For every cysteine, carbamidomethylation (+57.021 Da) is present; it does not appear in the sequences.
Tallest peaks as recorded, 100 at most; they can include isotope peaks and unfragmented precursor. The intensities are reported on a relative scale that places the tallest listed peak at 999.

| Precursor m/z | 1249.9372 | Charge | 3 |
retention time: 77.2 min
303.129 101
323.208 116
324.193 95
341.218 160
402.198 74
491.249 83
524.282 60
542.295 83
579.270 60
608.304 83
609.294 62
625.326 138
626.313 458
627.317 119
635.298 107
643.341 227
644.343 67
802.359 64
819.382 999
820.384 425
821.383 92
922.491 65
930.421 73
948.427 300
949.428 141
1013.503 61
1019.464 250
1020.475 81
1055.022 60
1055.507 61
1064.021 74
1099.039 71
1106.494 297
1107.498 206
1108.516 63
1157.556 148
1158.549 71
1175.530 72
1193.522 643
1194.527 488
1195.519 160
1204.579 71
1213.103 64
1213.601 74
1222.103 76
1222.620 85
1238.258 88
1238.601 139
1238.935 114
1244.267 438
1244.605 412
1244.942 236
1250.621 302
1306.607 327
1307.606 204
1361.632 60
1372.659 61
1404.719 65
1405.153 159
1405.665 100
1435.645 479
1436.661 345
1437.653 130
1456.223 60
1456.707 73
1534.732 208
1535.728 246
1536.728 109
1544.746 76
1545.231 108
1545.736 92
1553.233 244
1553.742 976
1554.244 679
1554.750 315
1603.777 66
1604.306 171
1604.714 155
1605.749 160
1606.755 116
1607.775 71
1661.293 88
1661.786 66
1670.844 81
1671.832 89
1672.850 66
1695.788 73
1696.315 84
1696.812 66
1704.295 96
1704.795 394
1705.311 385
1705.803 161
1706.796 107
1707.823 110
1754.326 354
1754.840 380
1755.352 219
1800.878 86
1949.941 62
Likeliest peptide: QIVSNTPSISETDKVAENQTAVEISSAEPSGSTENK
Certainty: 99%
Modified residues: none | Intensity explained: 56% | Bond coverage: 16 of 35
Matched peaks:
y4: 491.249
y6: 635.298
y8: 819.382
y9: 948.427
y10: 1019.464
y11: 1106.494
y12: 1193.522
y13: 1306.607
y14: 1435.645
y15: 1534.732
y16: 1605.749
y30^2: 1553.233
y31^2: 1603.777
y33^2: 1704.295
b3: 341.218
b5: 542.295
b6: 643.341
b13: 1372.659
b16: 1670.844
y8-NH3: 802.359
y9-H2O: 930.421
y12-H2O: 1175.530
y30-NH3^2: 1544.746
y33-NH3^2: 1695.788
b3-H2O: 323.208
b3-NH3: 324.193
b5-H2O: 524.282
b6-H2O: 625.326
b6-NH3: 626.313
b9-H2O: 922.491
b21-NH3^2: 1099.039
b23-NH3^2: 1213.103
b28-H2O^2: 1456.223
b28-NH3^2: 1456.707
precursor-NH3^3: 1244.267
internal-SNT: 303.129
internal-VSNT: 402.198
b6-NH3 M+1: 627.317
b6 M+1: 644.343
y8 M+1: 820.384
y8 M+2: 821.383
y9 M+1: 949.428
y10 M+1: 1020.475
y11 M+1: 1107.498
y12 M+1: 1194.527
b23-NH3^2 M+1: 1213.601
precursor-NH3^3 M+1: 1244.605
precursor-NH3^3 M+2: 1244.942
y13 M+1: 1307.606
y15 M+1: 1535.728
y15 M+2: 1536.728
y16 M+1: 1606.755

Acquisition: Origin (species): Cricetulus griseus. Experimental condition: strain: CHO-K1 (monoclonal antibody producing); material: cells; medium: SFM-II; treatment: 37 °C (no shift). Proteolysis was carried out with trypsin. Fragmentation by HCD; spectra measured on Orbitrap Eclipse.